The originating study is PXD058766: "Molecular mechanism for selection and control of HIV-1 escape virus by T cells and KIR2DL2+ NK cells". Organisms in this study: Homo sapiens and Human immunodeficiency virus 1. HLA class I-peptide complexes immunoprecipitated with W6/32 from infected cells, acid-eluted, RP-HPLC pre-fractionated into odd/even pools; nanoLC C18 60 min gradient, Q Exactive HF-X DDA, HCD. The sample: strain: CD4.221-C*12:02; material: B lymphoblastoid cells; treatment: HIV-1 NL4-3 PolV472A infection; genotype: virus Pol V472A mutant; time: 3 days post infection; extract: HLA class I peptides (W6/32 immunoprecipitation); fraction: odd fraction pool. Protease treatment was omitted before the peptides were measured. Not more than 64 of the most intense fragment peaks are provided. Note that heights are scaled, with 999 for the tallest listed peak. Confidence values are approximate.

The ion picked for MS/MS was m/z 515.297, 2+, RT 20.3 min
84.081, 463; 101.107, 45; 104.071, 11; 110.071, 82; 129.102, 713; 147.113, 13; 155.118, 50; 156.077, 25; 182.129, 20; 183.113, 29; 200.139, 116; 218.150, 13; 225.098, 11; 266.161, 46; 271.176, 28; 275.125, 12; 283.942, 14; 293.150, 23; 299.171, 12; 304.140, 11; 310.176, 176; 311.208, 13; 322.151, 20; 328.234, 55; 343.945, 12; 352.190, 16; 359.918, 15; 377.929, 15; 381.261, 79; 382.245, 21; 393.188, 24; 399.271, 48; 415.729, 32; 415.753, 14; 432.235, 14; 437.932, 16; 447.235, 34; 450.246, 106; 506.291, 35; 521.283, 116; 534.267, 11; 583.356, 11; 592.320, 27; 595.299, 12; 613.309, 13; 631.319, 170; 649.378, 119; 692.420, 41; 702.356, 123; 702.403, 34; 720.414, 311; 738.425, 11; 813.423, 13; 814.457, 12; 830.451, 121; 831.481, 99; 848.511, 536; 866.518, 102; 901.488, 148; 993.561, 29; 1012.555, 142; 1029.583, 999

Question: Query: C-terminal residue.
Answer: Tyrosine, symbol Y.

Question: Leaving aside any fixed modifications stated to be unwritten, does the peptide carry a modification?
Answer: No modification to report.

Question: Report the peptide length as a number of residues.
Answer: Its length is 9 residues.

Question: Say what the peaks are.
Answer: y2 at 310.176 | y3 at 447.235 | y4 at 534.267 | y5 at 631.319 | y6 at 702.356 | y7 at 830.451 | y7²⁺ at 415.729 | y8 at 901.488 | b2 at 200.139 | b3 at 328.234 | b4 at 399.271 | b6 at 583.356 | b7 at 720.414 | b8 at 848.511 | y2-NH3 at 293.150 | y5-H2O at 613.309 | y7-NH3 at 813.423 | b2-H2O at 182.129 | b2-NH3 at 183.113 | b3-NH3 at 311.208 | b4-H2O at 381.261 | b4-NH3 at 382.245 | b7-H2O at 702.403 | b8-NH3 at 831.481 | b8-H2O²⁺ at 415.753 | a1 at 101.107 | a7 at 692.420 | parent-H2O²⁺ at 506.291 | parent at 1029.583 | SH internal at 225.098 | HK internal at 266.161 | AKA internal at 271.176 | PSH-H2O internal at 304.140 | PSH internal at 322.151 | APSH internal at 393.188 | PSHK internal at 450.246 | immonium K-NH3 at 84.081 | immonium H at 110.071

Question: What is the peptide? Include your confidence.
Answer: KAKAPSHKY
Match probability: 0.99

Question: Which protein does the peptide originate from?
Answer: Echinoderm microtubule-associated protein-like 4 (EML4, Q9HC35, Homo sapiens), residues 822 to 830.

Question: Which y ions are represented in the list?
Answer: y2, y3, y4, y5, y6, y7 and y8.

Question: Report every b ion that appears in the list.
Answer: b2, b3, b4, b6, b7 and b8.

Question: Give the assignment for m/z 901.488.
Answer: At m/z 901.488 the ion is y8, which denotes the last 8 residues (AKAPSHKY), charge 1+.